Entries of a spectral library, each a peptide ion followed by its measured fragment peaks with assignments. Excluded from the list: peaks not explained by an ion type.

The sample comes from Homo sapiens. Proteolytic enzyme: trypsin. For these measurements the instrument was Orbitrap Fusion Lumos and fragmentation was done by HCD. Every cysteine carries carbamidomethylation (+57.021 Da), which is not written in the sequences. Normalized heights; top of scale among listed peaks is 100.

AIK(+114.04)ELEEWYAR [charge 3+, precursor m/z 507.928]
136.075	48	imm. Y
157.133	53	a2+
159.091	39	imm. W
175.118	33	y1+
185.129	16	b2+
246.156	36	y2+
289.640	24	y4-NH3++
409.221	100	y3+
485.273	17	int(IK(+114.04)E)
595.300	88	y4+
614.317	22	int(K(+114.04)ELE)
706.331	19	y5-H2O+
724.343	76	y5+
798.442	17	b6+
853.392	24	y6+
966.466	22	y7+
1077.494	10	y8-H2O+
1095.505	15	y8+
Confidence: very strong, 99%